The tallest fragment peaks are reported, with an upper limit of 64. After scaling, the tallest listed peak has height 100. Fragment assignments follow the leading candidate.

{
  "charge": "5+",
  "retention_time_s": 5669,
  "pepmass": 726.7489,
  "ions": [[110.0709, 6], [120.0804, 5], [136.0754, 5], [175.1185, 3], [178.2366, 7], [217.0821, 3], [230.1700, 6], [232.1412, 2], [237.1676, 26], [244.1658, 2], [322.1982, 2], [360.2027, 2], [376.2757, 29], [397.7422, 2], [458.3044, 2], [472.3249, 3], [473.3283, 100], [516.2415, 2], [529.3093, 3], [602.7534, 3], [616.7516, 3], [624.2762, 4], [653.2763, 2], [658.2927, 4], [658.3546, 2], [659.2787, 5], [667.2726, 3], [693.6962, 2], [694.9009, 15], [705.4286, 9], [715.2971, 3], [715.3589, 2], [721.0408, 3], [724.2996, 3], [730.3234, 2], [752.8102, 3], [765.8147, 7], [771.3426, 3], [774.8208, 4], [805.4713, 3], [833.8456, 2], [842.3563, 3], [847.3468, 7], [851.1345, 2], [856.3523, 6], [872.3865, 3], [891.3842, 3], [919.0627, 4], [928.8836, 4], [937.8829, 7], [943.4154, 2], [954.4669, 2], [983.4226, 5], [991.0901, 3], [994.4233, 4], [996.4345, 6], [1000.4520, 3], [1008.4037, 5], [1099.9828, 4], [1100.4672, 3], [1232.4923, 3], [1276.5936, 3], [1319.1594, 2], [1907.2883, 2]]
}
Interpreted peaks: 110.0709 is imm. H | 120.0804 is imm. F | 136.0754 is imm. Y | 217.0821 is b2 | 230.1700 is tag ion | 237.1676 is y2^2 | 376.2757 is y1 | 473.3283 is y2 | 616.7516 is b11^2 | 659.2787 is b6 | 667.2726 is b12^2 | 715.2971 is b13-H2O^2 | 724.2996 is b13^2 | 765.8147 is b14-H2O^2 | 774.8208 is b14^2 | 847.3468 is b15-H2O^2 | 856.3523 is b15^2 | 891.3842 is b23^3 | 928.8836 is b16-H2O^2 | 937.8829 is b16^2 | 994.4233 is b17^2 | 996.4345 is b26^3 | 1008.4037 is b9 | 1099.9828 is b19-H2O^2 | 1100.4672 is b19-NH3^2 | 1232.4923 is b11
Proposed peptide: TDASFHAYDSHTNTYYLQTFGHNTVDAVPK[TMT6plex]
Certainty: 0.99
Lower-ranked matches: nothing close
PTMs: a TMT 6/10/11-plex tag on K30
Monoisotopic mass: 3628.7062 Da
Precursor mass error: +0.5 ppm
Measured neutral mass: 3628.708 Da

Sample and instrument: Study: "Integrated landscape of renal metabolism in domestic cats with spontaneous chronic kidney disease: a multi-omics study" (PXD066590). The origin of the sample is Felis catus. Experimental condition: material: kidney medulla. Protein digestion was performed with trypsin. The instrument used was Orbitrap Fusion Lumos.